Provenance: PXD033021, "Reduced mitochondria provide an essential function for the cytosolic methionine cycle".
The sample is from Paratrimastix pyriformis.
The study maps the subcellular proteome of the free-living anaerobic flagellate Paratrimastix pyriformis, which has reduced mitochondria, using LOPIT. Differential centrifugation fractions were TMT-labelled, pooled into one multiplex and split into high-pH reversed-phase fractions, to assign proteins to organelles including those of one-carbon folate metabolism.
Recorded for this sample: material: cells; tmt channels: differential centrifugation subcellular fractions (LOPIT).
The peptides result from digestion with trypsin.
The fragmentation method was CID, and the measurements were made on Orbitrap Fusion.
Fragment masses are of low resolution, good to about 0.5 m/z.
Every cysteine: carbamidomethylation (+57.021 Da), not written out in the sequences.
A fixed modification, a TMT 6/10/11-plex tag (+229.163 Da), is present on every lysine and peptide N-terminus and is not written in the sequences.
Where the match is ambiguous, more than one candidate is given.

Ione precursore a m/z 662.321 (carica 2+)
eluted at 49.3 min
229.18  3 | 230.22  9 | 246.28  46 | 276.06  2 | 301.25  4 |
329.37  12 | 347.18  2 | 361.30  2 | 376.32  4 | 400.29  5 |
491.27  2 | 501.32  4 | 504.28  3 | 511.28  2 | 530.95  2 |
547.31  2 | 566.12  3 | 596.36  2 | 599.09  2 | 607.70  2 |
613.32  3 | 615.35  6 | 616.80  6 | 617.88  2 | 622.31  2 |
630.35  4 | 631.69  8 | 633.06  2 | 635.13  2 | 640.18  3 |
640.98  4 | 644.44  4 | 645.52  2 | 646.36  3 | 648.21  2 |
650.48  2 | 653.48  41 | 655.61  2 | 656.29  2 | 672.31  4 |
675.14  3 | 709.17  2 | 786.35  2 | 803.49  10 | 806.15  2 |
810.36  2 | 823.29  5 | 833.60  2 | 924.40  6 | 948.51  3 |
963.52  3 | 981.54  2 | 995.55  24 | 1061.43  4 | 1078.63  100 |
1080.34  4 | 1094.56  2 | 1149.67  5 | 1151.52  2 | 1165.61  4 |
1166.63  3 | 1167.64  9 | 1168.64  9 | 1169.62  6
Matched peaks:
229.18 y2-NH3
246.28 y2
301.25 a1
329.37 b1
400.29 b2
501.32 b3
504.28 y4-NH3
615.35 b4
644.44 a5
653.48 precursor-H2O++
672.31 b5
709.17 y6
803.49 b6
823.29 y7
924.40 y8
963.52 b7
995.55 y9
1061.43 b8-NH3
1078.63 b8
1149.67 b9
ID: VATNGMCDAR - near certain
Theoretical neutral mass: 1322.6274 Da
Matched intensity: 68%
Bonds covered: 9 of 9
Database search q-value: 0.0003